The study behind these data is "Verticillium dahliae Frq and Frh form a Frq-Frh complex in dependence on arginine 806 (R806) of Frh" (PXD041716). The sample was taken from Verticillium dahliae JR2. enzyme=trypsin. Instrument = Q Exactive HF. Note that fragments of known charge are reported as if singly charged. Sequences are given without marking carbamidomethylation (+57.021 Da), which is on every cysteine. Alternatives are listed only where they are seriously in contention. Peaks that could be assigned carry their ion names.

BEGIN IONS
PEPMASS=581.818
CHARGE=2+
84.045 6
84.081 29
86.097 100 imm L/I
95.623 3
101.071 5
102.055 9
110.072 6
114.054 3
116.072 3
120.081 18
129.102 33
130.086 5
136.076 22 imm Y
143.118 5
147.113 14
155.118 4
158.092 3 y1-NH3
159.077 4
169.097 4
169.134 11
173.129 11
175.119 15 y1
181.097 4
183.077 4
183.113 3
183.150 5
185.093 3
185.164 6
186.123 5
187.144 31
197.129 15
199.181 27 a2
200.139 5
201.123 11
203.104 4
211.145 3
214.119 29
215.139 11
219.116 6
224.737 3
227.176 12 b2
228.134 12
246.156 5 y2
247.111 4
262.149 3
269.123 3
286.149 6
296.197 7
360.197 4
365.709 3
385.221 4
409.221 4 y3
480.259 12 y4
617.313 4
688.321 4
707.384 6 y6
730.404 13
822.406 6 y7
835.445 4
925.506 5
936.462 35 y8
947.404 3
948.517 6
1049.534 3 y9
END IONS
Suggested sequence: ILNDNLAYAR - 90%
Modified residues: none
Chemical formula: C51H83N15O16
Monoisotopic mass: 1161.6142 Da
Explained intensity: 38%
Backbone bonds with an ion: 8 of 9
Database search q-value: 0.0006
Organism: Verticillium dahliae
Measured neutral mass: 1161.621 Da
Order not shown by the fragments: N5-L6